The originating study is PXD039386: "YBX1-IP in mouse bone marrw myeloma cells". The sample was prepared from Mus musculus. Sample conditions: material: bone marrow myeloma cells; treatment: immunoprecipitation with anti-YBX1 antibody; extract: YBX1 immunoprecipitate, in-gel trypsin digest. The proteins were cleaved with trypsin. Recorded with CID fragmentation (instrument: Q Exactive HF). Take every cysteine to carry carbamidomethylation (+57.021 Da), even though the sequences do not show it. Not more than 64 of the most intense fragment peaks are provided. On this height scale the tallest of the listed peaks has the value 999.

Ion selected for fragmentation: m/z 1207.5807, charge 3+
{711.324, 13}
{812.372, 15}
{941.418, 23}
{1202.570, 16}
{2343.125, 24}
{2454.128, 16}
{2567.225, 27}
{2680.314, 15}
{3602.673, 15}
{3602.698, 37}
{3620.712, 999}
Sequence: LLGGQTSYQSAGDPKEDELYETAIIETNCVYR
Chance of being right: 0.60
Also possible: other (0.40)
Observed mass: 3619.720 Da
Marked peaks: y5 (711.324), y6 (812.372), y7 (941.418), y19 (2343.125), b23 (2454.128), b24 (2567.225), b25 (2680.314), precursor (3620.712)